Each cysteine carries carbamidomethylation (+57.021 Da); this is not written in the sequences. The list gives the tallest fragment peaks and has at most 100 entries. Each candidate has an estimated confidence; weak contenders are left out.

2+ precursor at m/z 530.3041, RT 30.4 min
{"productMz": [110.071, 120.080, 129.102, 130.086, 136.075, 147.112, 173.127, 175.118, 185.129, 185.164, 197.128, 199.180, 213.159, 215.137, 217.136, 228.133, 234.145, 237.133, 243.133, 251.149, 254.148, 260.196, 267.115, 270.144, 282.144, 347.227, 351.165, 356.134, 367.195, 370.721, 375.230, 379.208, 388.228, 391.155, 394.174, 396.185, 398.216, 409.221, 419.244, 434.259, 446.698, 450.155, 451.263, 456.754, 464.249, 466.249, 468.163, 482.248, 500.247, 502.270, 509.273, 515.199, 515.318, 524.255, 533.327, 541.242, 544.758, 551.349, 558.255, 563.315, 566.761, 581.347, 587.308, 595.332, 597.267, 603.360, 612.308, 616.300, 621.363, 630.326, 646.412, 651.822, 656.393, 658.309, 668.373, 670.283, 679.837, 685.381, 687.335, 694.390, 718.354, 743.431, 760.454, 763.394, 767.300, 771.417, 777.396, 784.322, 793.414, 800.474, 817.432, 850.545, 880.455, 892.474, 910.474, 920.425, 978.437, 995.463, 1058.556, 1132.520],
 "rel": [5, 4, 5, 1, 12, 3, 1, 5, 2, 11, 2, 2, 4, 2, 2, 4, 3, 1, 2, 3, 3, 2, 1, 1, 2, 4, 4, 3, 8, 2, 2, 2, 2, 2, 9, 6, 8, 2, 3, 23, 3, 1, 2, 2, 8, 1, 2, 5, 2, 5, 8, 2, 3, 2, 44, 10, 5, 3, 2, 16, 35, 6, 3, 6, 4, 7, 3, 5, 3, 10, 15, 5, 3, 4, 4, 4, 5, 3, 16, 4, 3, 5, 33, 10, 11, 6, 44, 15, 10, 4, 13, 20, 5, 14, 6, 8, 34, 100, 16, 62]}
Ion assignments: 533.327 [y5], 760.454 [y7], 434.259 [y4], 646.412 [y6], 509.273 [b5-H2O], 396.185 [b4-H2O], 743.431 [y7-NH3], 129.102 [y1-H2O], 347.227 [y3], 147.112 [y1], 515.318 [y5-H2O], 260.196 [y2], 282.144 [b3-H2O], 130.086 [y1-NH3]
Rank 1: EGLNIVSSLK (very high, 99%)
Modified residues: none
Precursor error: -3.3 ppm
Intensity explained: 18%
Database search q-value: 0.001
Source protein: J domain-containing protein (PPAR00522_LOCUS21891, A0A7S0VPK8)
Protein positions: 207-216
Order taken from the database: E1-L3

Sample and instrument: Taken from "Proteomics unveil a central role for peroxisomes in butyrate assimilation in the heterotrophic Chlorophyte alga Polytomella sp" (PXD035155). Organism: Polytomella sp. SAG 198.80. Experimental condition: strain: SAG 198.80; material: cells; medium: HBP medium with butyrate (1 gC/L); time: exponential growth phase. The digestion used trypsin. The spectra were recorded on Q Exactive HF.